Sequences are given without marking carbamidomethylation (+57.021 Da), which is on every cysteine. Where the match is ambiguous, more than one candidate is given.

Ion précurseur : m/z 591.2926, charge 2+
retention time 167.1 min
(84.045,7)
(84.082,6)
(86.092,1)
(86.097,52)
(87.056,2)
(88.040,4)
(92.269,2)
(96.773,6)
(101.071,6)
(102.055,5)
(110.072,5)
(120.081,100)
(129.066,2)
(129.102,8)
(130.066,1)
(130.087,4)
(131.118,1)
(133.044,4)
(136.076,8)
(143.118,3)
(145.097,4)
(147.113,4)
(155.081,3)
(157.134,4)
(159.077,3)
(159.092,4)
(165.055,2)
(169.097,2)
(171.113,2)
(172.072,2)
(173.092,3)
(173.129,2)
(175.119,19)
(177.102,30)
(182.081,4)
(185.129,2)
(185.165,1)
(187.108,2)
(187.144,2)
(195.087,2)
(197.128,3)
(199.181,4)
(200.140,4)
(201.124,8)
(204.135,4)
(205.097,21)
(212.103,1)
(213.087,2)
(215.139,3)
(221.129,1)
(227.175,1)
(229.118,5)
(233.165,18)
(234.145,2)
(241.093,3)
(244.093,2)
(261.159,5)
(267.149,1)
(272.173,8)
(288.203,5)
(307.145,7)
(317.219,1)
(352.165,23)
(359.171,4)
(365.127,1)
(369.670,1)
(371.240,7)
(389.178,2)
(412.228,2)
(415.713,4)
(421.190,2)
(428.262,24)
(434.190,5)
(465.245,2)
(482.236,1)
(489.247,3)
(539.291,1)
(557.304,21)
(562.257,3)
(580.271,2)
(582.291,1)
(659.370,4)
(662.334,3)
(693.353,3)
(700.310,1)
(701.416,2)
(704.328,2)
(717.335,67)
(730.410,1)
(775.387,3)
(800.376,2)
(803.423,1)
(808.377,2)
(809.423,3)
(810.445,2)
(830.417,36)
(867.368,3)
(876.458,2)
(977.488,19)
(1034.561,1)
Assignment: GFFLCEGPVR, 99%
Formula: C54H80N14O14S | Calculated monoisotopic mass: 1180.5699 Da | Mass error: +0.6 ppm | Intensity explained: 69% | Measured neutral mass: 1180.571 Da
Matched peaks: E-H2O immonium 84.045, L/I immonium 86.097, E immonium 102.055, F immonium 120.081, C(cam) immonium 133.044, int GP 155.081, y1+ 175.119, a2+ 177.102, int PV 197.128, b2+ 205.097, int FL-CO 233.165, int FL 261.159, b3+ 352.165, y6++ 359.171, y3+ 371.240, y7++ 415.713, int FLC 421.190, y4+ 428.262, b4+ 465.245, y8++ 489.247, y5-H2O+ 539.291, y5+ 557.304, precursor-H2O++ 582.291, y6-NH3+ 700.310, y6+ 717.335, y7+ 830.417, y8+ 977.488

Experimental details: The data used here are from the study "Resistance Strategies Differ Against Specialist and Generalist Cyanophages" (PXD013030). Recorded for this sample: organism: Synechococcus; treatment: cyanophage infection. The enzyme used for digestion was trypsin. Run on Q Exactive, fragmented with HCD.